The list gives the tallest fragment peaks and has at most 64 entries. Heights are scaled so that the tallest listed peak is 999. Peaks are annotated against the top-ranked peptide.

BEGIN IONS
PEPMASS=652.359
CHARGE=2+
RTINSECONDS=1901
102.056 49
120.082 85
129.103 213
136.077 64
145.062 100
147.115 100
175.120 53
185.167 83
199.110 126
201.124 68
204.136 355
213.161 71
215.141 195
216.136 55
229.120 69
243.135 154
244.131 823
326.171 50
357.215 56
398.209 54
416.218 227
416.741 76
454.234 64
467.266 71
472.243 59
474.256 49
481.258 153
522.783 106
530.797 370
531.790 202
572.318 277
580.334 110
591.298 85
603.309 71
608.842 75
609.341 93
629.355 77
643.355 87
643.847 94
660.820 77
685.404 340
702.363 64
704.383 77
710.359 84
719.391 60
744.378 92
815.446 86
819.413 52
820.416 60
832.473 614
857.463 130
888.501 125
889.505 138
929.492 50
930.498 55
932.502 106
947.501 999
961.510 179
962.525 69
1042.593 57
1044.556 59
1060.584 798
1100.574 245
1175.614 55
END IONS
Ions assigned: immonium F = 120.08 | y1-18 = 129.10 | b2 = 145.06 | y1 = 147.12 | int. VL-28 = 185.17 | int. LD-28 = 201.12 | y2 = 204.14 | int. VL = 213.16 | a3 = 216.14 | int. LD = 229.12 | b3 = 244.13 | b4 = 357.22 | y4-18 = 398.21 | y4 = 416.22 | y7^2 = 416.74 | b5-18 = 454.23 | b5 = 472.24 | y8^2 = 474.26 | y9^2 = 530.80 | y5 = 572.32 | y10^2 = 580.33 | y11^2 = 608.84 | y11^2 isotope = 609.34 | p-18^2 = 643.36 | p-17^2 = 643.85 | y6 = 685.40 | y7-17 = 815.45 | y7 = 832.47 | b8 = 888.50 | b8 isotope = 889.51 | y8-18 = 929.49 | y8-18 isotope = 930.50 | y8 = 947.50 | y9 = 1060.58 | b10 = 1100.57
Ranked matches:
  SGVLDFLRPDGK (prob. 0.99)
Modifications: none; Molecular formula: C58H94N16O18; Theoretical neutral mass: 1302.6932 Da; Intensity explained: 73%; Cleavages seen: 10 of 11; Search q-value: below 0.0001; Order not shown by the fragments: P9-D10

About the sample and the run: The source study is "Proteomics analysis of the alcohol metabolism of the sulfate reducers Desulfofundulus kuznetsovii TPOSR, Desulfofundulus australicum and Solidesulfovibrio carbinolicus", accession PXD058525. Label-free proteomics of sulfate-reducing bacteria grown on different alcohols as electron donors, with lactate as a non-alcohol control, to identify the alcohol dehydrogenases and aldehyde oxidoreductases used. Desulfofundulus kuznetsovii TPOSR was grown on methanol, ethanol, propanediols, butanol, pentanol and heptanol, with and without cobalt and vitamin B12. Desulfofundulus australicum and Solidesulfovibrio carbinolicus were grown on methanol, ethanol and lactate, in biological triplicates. Recorded for this sample: material: cells; genotype: wild type; treatment: electron donor: ethanol; dose: 20 mM; medium: sulfate basal medium with cobalt and vitamin B12; time: mid-exponential phase. Cleaved with trypsin. Instrument: Orbitrap Exploris 480 (fragmentation by HCD).